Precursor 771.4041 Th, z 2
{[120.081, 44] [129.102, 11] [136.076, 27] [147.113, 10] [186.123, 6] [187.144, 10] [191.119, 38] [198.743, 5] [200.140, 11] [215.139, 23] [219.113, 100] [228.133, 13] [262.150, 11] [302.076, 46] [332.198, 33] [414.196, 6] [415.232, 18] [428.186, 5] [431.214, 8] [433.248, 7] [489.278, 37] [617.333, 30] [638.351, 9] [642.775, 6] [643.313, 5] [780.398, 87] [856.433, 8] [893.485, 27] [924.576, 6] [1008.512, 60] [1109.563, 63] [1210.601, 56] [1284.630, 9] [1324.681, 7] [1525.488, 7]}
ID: FALTTDIYQGGISR
Posterior probability: 99%
Molecular formula: C69H108N18O22
Calculated mass: 1540.7886 Da
Bonds covered: 9 of 13
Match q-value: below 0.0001
Protein: PepSY domain-containing protein (BSQ49_07960, A0A3S6QQ59)
Taxon: Liquorilactobacillus hordei
Observed mass: 1540.794 Da
Order not fixed by the main ion series: F1-A2, G10-I12, S13-R14
Fragment assignments: 262.15 (y2+), 489.28 (y5+), 617.33 (y6+), 780.40 (y7+), 893.49 (y8+), 1008.51 (y9+), 1109.56 (y10+), 1210.60 (y11+), 219.11 (b2+), 332.20 (b3+), 433.25 (b4+), 415.23 (b4-H2O+), 191.12 (a2+), 187.14 (internal LT-CO), 215.14 (internal LT), 228.13 (internal GGI), 431.21 (internal LTTD), 120.08 (imm. F), 136.08 (imm. Y)

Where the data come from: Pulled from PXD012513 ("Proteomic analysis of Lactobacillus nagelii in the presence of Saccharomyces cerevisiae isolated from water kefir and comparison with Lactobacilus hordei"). Experimental condition: organism: Liquorilactobacillus hordei; strain: TMW 1.1822; material: whole culture cells; treatment: none (single culture); time: 10 hour; medium: water kefir medium. Digestion: trypsin. How were the spectra acquired? On Q Exactive HF, using HCD.